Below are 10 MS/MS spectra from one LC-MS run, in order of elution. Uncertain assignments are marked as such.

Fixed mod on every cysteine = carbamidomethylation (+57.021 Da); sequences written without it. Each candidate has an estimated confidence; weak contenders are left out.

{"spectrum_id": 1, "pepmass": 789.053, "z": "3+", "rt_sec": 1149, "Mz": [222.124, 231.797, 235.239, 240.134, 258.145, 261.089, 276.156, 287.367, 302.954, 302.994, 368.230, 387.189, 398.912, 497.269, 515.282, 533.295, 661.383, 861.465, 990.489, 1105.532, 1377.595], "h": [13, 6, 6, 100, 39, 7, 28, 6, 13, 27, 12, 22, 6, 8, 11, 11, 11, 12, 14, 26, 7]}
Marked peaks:
ion	m/z
y2 +EK	276.16
y4 +KE	533.30
y5 +K	661.38
y7 +AE	861.47
y9 +DE	1105.53
b2 +EK	258.15
b4 +KE	515.28
b6^2 +EE	387.19
b2-H2O	240.13
b3-H2O	368.23
b4-H2O	497.27
int(ME)	261.09
First choice: EKKEEEKMEVDEAEKKEEK
ID confidence: good
Taxon: Homo sapiens
Residues the ladder does not order: E1-K2, K3-E4, K7-V10, D11-E12, A13-E14, K16-E17, E18-K19

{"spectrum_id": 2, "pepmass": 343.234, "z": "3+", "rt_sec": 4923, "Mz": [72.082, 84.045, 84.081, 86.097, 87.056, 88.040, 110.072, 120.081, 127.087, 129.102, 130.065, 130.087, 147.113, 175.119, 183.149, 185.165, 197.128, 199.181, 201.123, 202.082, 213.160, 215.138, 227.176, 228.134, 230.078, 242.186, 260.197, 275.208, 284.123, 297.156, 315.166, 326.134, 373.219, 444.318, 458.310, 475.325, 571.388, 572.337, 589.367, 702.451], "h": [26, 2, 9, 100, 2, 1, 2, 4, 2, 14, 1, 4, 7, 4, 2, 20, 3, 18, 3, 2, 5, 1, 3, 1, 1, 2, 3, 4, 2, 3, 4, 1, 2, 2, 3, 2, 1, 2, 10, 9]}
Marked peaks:
ion	m/z
y1 +K	147.11
y2 +K	275.21
y4 +SL	475.33
y5 +N	589.37
y6 +L	702.45
b2 +LI	227.18
y1-H2O	129.10
y1-NH3	130.09
y5-NH3	572.34
a2	199.18
int(IV-CO)	185.17
int(SL)	201.12
int(NS)	202.08
int(IV)	213.16
int(LN)	228.13
int(LK)	242.19
int(LNS-H2O)	297.16
int(LNS)	315.17
Imm-V	72.08
Imm-K-NH3	84.08
Imm-L/I	86.10
Imm-N	87.06
First choice: LIVLNSLKK
ID confidence: good
Next best: LLVLNSLKK, speculative
I/L variants: identical fragment masses.
Residues the ladder does not order: S6-L7

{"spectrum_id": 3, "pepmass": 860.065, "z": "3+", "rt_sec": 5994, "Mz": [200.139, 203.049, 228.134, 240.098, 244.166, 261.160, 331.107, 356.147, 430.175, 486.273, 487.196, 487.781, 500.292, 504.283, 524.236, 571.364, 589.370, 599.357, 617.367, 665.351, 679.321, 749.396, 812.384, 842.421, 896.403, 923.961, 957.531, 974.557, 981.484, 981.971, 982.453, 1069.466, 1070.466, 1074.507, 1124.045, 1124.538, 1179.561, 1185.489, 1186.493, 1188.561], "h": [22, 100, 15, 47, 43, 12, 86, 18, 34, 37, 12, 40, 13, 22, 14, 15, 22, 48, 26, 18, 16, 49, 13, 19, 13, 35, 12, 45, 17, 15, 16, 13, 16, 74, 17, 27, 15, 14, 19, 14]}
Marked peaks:
ion	m/z
y9	974.56
y9^2	487.78
y12^2 +PEE	665.35
y14^2 +PA	749.40
y16^2 +GE	842.42
y17^2 +Y	923.96
y20^2 +GED	1074.51
y21^2 +V	1124.05
y9-NH3	957.53
y22-NH3^2	1179.56
int(PEE)	356.15
int(PAPEE)	524.24
y21^2 13C	1124.54
First choice: [+43.0058]-CQVGEDYGEPAPEEPPPAPRPSR
ID confidence: good
Taxon: Homo sapiens
Residues the ladder does not order: C1-Q2, G4-D6, G8-E9, P10-A11, P12-E14, P15-R23

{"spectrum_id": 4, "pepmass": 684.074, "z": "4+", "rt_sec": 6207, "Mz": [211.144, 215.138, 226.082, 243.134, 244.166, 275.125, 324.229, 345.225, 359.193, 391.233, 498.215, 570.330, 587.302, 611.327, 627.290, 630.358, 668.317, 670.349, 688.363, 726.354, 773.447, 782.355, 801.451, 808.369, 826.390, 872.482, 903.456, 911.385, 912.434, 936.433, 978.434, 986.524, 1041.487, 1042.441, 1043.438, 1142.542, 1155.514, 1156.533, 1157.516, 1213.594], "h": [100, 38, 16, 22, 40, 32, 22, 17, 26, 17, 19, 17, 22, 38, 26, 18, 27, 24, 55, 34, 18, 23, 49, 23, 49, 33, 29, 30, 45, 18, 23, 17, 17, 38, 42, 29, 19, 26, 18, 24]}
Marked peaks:
ion	m/z
y3 +LGR	345.23
y5 +HE	611.33
y6 +D	726.35
y9 +ESV	1041.49
y10 +T	1142.54
y11 +A	1213.59
b6	688.36
b7 +L	801.45
b8 +A	872.48
b9 +N	986.52
b6-H2O	670.35
a7	773.45
First choice: SREITTLANNQCMATESVDHELGR via the M+1 peak
ID confidence: fair
Next best: SREITTLANN[+0.9840]QCMATESVDHELGR, speculative; SREITTLANNQ[+0.9840]CMATESVDHELGR, speculative
Taxon: Homo sapiens

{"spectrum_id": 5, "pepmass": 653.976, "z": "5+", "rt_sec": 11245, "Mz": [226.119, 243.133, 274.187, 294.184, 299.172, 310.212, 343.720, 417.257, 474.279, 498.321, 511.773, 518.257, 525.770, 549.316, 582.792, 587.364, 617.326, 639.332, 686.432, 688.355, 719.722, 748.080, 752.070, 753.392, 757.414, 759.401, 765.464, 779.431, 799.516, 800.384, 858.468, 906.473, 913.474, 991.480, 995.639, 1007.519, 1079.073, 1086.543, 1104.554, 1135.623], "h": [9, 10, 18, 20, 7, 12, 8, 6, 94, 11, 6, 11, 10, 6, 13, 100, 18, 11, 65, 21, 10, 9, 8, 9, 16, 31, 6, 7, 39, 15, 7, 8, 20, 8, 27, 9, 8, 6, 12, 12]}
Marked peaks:
ion	m/z
y3 +NKR	417.26
y4 +G	474.28
y5 +L	587.36
y5^2	294.18
y6 +V	686.43
y6^2	343.72
y7 +L	799.52
y9 +PV	995.64
y9^2	498.32
b2 +IE	243.13
b7	800.38
b8 +L	913.47
b9^2 +H	525.77
b10^2 +N	582.79
b11^2 +L	639.33
b13^2 +LD	753.39
b19^2	1079.07
b19^3	719.72
b20^2 +I	1135.62
b20^3	757.41
int(PQ)	226.12
int(LQG)	299.17
int(IPV)	310.21
First choice: IEASRNELHNLLDKPQLQGIPVLVLGNKR via the M+1 peak
ID confidence: good
Taxon: Homo sapiens
Residues the ladder does not order: I1-E2, A3-E7, L12-D13, K14-G19, P21-V22, N27-R29

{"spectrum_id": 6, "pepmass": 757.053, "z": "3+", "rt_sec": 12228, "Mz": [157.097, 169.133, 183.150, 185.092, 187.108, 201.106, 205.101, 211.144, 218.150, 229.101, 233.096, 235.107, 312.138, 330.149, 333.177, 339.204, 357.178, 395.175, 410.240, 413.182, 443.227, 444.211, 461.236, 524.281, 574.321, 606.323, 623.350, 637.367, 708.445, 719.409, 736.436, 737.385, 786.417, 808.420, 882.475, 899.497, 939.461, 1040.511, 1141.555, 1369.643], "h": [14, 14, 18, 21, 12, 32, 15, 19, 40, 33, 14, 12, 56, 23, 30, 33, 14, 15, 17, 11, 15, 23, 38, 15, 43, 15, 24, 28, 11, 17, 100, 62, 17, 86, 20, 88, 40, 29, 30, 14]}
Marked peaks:
ion	m/z
y2 +AK	218.15
y3 +D	333.18
y4 +Q	461.24
y5 +I	574.32
y6 +Y	737.39
y7 +A	808.42
y8 +M	939.46
y9 +T	1040.51
y10 +T	1141.56
y12 +PM	1369.64
b2 +LP	211.14
b6	637.37
b7 +V	736.44
b8 +Y	899.50
y4-H2O	443.23
y4-NH3	444.21
b7-NH3	719.41
b8-NH3	882.48
a2	183.15
a7	708.45
int(PM-CO)	201.11
int(MT-CO)	205.10
int(PM)	229.10
int(MT)	233.10
int(AY)	235.11
int(PMT-H2O)	312.14
int(PMT)	330.15
int(PLQ)	339.20
int(IQD)	357.18
int(PLQA)	410.24
int(PLQAN)	524.28
int(PLQANV)	623.35
First choice: LPLQANVYPMTTMAYIQDAK via the M+1 peak
ID confidence: good
Taxon: Homo sapiens
Residues the ladder does not order: L1-P2, L3-N6, P9-M10, A19-K20

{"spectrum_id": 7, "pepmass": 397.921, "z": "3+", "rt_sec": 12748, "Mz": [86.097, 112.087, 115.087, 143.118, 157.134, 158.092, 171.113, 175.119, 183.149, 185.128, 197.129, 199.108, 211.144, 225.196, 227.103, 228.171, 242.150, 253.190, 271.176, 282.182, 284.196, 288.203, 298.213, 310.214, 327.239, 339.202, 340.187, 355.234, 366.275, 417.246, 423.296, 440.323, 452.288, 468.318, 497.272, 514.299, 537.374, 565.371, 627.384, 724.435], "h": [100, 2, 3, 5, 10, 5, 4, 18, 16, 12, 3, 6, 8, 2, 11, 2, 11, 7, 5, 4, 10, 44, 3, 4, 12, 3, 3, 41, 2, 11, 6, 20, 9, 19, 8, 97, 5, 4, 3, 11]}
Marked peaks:
ion	m/z
y1 +R	175.12
y2 +L	288.20
y3 +E	417.25
y4 +P	514.30
y5 +L	627.38
y6 +P	724.44
b2 +LA	185.13
b3 +L	298.21
b4 +G	355.23
b5 +I	468.32
b6 +P	565.37
y1-NH3	158.09
y2-NH3	271.18
y4-NH3	497.27
a2	157.13
a4	327.24
a5	440.32
a6	537.37
int(LG-CO)	143.12
int(LG)	171.11
int(IP-CO)	183.15
int(PE-CO)	199.11
int(IP)	211.14
int(PE)	227.10
int(ALG)	242.15
int(LGI)	284.20
int(LPE)	340.19
Imm-L/I	86.10
Imm-R-NH3	112.09
First choice: LALGIPLPELR
ID confidence: firm
Taxon: Homo sapiens
Residues the ladder does not order: L1-A2

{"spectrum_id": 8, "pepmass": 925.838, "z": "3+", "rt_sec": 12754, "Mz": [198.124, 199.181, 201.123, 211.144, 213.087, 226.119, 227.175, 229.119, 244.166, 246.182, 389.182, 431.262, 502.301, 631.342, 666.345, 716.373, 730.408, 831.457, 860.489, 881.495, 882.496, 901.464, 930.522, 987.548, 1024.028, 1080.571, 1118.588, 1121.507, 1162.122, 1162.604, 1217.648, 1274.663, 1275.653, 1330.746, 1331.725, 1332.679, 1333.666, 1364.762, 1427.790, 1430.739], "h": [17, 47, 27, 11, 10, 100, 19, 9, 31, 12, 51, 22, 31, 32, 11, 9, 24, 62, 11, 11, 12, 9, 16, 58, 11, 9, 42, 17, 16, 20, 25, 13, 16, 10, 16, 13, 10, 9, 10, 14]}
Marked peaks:
ion	m/z
y2 +VK	246.18
y4 +GQ	431.26
y5 +A	502.30
y6 +E	631.34
y7 +V	730.41
y8 +T	831.46
y9 +V	930.52
y10 +G	987.55
y11 +M	1118.59
y12 +V	1217.65
y13 +I	1330.75
y14 +P	1427.79
y19^2	1024.03
y20^2 +I	1080.57
y21^2 +Y	1162.12
y23^2 +PQ	1274.66
b2 +IL	227.18
a2	199.18
int(PQ-CO)	198.12
int(VT)	201.12
int(LP)	211.14
int(DP)	213.09
int(PQ)	226.12
int(VE)	229.12
int(PQY)	389.18
First choice: ILPQYIFNSRDPIVMGVTVEAGQVK via the M+1 peak
ID confidence: good
Taxon: Homo sapiens
Residues the ladder does not order: P3-Q4, F7-D11, G22-Q23, V24-K25

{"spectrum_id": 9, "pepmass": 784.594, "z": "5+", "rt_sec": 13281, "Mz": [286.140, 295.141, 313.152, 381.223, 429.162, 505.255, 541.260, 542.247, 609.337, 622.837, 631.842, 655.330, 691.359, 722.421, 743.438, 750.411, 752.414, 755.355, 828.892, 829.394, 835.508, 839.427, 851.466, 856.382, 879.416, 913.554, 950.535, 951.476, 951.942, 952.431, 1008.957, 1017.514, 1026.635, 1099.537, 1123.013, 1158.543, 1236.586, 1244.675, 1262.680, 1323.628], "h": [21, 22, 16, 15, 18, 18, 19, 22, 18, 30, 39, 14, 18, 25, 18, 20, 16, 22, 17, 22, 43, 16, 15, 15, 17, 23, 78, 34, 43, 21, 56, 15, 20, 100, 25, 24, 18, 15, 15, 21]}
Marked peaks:
ion	m/z
y3 +HPK	381.22
y4 +C	541.26
y9	1099.54
y10 +H	1236.59
y11 +S	1323.63
y12^2 +W	755.36
y13^2 +F	828.89
y14^2 +T	879.42
y17^2 +DGS	1008.96
y19^2 +DI	1123.01
b6	609.34
b7 +L	722.42
b8 +I	835.51
b9 +D	950.54
b12 +PNT	1262.68
b12^2	631.84
b14^2 +LQ	752.41
b12-H2O	1244.68
b12-H2O^2	622.84
int(VAD)	286.14
int(PNT-H2O)	295.14
int(PNT)	313.15
y13^2 13C	829.39
First choice: VTSAIHLIDPNTLQVADIDGSTFWSHPFNSLCHPK via the M+1 peak
ID confidence: good
Taxon: Homo sapiens
Residues the ladder does not order: V1-H6, P10-T12, L13-Q14, V15-A16, D17-I18, D19-S21, P27-L31, H33-K35

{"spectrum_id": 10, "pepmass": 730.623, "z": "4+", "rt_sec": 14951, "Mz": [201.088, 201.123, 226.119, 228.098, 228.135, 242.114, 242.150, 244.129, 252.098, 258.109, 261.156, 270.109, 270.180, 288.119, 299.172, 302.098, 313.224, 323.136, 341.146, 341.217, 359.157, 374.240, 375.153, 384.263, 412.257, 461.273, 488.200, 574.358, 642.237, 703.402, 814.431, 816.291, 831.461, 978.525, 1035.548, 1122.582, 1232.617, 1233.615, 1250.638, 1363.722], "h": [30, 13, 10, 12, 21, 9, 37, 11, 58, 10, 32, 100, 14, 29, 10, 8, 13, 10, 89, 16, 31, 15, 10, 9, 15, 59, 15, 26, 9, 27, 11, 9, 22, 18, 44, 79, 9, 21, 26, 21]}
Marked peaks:
ion	m/z
y2 +NK	261.16
y3 +L	374.24
y4 +S	461.27
y5 +L	574.36
y6 +E	703.40
y7 +Q	831.46
y8 +F	978.53
y9 +G	1035.55
y10 +S	1122.58
y11 +Q	1250.64
y12 +L	1363.72
b2 +[+42.0106]-AS	201.09
b3 +S	288.12
b4 +A	359.16
b5 +E	488.20
y2-NH3	244.13
y7-NH3	814.43
y11-NH3	1233.62
b3-H2O	270.11
b4-H2O	341.15
b7-H2O	642.24
int(TV)	201.12
int(LN)	228.14
int(LQ)	242.15
int(QE)	258.11
int(VVA)	270.18
int(EGD)	302.10
int(VLQ)	341.22
int(SSAE)	375.15
First choice: [+42.0106]-ASSAEGDEGTVVALAGVLQSGFQELSLNK
ID confidence: firm
Taxon: Homo sapiens
Residues the ladder does not order: A1-S2, G6-V17, N28-K29

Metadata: Organism of origin: Homo sapiens. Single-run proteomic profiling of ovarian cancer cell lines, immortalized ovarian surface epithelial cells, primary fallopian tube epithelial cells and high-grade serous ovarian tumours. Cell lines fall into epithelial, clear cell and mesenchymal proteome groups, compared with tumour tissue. Sample details: material: cell line; strain: OVCAR5. The digestion used trypsin. For these spectra the fragmentation method was HCD.